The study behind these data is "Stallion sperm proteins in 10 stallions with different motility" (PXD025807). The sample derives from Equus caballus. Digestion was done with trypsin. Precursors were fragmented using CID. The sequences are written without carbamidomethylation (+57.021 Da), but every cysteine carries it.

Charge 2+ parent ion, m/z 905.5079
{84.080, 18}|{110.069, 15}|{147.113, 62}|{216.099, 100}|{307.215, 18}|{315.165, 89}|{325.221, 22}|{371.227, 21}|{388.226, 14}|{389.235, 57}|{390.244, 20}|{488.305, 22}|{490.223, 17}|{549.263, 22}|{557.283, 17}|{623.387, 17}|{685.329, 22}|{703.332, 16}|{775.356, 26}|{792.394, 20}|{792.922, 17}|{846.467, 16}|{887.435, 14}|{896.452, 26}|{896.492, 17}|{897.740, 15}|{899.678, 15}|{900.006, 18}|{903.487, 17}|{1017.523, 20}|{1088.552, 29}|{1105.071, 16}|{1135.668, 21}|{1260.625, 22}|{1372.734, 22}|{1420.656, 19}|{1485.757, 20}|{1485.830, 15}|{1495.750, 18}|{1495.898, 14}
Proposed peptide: KPVLGQAGTLAVGTEGGVR - very likely, 90%
Calculated monoisotopic mass: 1809.0108 Da
Error: -5.3 ppm
Bonds covered: 5 of 18
Observed mass: 1809.001 Da
Residues the ladder does not order: K1-V3, G5-Q6, A7-V12, G13-E15, G16-R19
Peak annotations:
{84.080, 18} = imm. K-NH3|{110.069, 15} = unknown|{147.113, 62} = unknown|{216.099, 100} = unknown|{307.215, 18} = b3-H2O|{315.165, 89} = unknown|{325.221, 22} = b3|{371.227, 21} = unknown|{388.226, 14} = y4|{389.235, 57} = unknown|{390.244, 20} = unknown|{488.305, 22} = unknown|{490.223, 17} = unknown|{549.263, 22} = unknown|{557.283, 17} = unknown|{623.387, 17} = b6|{685.329, 22} = unknown|{703.332, 16} = unknown|{775.356, 26} = unknown|{792.394, 20} = unknown|{792.922, 17} = unknown|{846.467, 16} = unknown|{887.435, 14} = unknown|{896.452, 26} = unknown|{896.492, 17} = parent-H2O++|{897.740, 15} = unknown|{899.678, 15} = unknown|{900.006, 18} = unknown|{903.487, 17} = unknown|{1017.523, 20} = unknown|{1088.552, 29} = unknown|{1105.071, 16} = unknown|{1135.668, 21} = b12|{1260.625, 22} = unknown|{1372.734, 22} = y15|{1420.656, 19} = unknown|{1485.757, 20} = unknown|{1485.830, 15} = y16|{1495.750, 18} = unknown|{1495.898, 14} = unknown